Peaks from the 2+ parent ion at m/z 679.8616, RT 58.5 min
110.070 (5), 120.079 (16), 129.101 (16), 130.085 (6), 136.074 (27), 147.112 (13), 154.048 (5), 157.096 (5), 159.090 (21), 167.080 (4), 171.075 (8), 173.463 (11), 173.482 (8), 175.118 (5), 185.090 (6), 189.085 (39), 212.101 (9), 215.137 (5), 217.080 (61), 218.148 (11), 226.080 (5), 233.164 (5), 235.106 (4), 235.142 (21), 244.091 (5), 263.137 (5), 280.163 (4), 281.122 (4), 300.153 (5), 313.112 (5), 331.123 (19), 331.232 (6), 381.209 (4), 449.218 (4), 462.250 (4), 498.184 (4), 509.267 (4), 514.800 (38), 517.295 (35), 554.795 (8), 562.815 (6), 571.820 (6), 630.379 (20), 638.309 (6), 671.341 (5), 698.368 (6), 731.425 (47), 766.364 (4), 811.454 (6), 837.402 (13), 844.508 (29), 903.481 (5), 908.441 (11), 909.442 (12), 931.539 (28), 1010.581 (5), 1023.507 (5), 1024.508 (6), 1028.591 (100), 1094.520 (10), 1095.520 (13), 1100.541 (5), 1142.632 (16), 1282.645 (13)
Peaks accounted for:
ion	m/z
y1	147.112
y2	218.148
y3	331.232
y5	517.295
y6	630.379
y7	731.425
y8	844.508
y9	931.539
y10	1028.591
y10 2+	514.800
y11	1142.632
y11 2+	571.820
b2	217.080
b3	331.123
y1-H2O	129.101
y1-NH3	130.085
y10-H2O	1010.581
y11-H2O 2+	562.815
b3-H2O	313.112
b5-NH3	498.184
a2	189.085
precursor-NH3 2+	671.341
internal PS-CO	157.096
internal PS-H2O	167.080
internal PS	185.090
internal NP	212.101
internal LT	215.137
internal EN-H2O	226.080
internal EN	244.091
internal IGE	300.153
Top hit: SENPSLTIGEIAK
Chance of being right: 0.99
PTMs: none; Chemical formula: C58H99N15O22; Mass error: -0.2 ppm; Bond coverage: 10 of 12

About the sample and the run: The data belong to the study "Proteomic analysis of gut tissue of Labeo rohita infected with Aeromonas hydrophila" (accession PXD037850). Species of origin: Labeo rohita. Conditions of this sample: material: intestine tissue; treatment: vehicle (PBS injection); time: 48 hours post infection. Protease: trypsin. These are HCD spectra acquired on Orbitrap Fusion.